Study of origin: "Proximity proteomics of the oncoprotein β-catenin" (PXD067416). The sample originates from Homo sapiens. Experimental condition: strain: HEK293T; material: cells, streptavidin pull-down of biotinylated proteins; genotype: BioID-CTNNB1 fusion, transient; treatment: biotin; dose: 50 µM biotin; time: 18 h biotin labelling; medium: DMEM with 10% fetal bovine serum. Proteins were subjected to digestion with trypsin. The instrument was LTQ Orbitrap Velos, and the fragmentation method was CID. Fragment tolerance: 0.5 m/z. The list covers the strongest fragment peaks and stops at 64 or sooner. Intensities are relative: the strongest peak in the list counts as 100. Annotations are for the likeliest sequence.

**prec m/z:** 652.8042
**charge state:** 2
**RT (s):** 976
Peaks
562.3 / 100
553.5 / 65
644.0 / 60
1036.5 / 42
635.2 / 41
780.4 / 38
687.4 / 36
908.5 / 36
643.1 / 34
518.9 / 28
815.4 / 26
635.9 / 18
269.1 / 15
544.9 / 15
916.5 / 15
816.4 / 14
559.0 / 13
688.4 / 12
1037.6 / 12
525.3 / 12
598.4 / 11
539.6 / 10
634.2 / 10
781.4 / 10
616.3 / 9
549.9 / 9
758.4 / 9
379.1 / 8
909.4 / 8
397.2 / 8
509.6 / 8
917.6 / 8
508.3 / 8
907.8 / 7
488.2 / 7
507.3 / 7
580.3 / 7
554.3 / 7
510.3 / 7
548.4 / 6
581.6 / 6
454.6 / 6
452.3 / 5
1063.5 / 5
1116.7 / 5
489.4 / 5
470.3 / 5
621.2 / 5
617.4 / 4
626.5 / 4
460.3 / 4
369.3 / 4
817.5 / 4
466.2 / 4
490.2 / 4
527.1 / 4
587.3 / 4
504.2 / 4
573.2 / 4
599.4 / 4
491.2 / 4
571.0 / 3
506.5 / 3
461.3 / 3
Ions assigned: 269.1 [y(2) +SY] | 397.2 [y(3) +Q] | 525.3 [y(4) +Q] | 1063.5 [y(8)] | 466.2 [b(5)] | 780.4 [b(7) +WQ] | 908.5 [b(8) +Q] | 1036.5 [b(9) +Q] | 518.9 [b(9)^2] | 562.3 [b(10)^2 +S] | 379.1 [y(3)-H2O] | 507.3 [y(4)-H2O] | 508.3 [y(4)-NH3] | 644.0 [prec-H2O^2] | 781.4 [b(7)+i] | 909.4 [b(8)+i] | 1037.6 [b(9)+i]
Sequence: AAVSHWQQQSY [0.99]
Formula: C58H81N17O18 | Theoretical neutral mass: 1303.5945 Da | Precursor error: -0.5 ppm | Backbone bonds with an ion: 6 of 10 | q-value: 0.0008 | From protein: Catenin beta-1 (CTNNB1, P35222) | Location: 20-30 | Species: Homo sapiens | Specificity: one end was not made by the enzyme